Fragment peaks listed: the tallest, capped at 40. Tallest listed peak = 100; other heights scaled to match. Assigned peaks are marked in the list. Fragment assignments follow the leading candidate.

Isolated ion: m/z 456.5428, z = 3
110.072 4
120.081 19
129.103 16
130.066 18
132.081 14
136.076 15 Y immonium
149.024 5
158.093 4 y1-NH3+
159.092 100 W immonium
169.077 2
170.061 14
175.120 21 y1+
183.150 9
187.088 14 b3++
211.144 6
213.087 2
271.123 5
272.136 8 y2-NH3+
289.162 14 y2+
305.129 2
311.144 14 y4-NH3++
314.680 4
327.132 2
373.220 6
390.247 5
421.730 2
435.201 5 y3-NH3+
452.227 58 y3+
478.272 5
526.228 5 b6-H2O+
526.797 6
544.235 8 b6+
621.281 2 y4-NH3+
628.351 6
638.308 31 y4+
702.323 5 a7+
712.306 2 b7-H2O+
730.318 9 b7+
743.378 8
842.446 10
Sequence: KEDGGGWWYNR
Certainty: high
Close rivals: none found
Elemental formula: C62H82N18O18 | Calculated monoisotopic mass: 1366.6054 Da | Mass error: +0.8 ppm | Share of listed intensity explained: 65% | Bonds covered: 6 of 10 | Peptide ends: one end was not made by the enzyme | Stretches of unproven order: K1-D3

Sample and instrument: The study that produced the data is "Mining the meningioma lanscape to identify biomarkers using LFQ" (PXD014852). Derived from Homo sapiens. Experimental condition: material: brain tumor tissue; clinical group: meningioma. The digesting enzyme was trypsin. The measurements used Q Exactive as the mass spectrometer and HCD for fragmentation.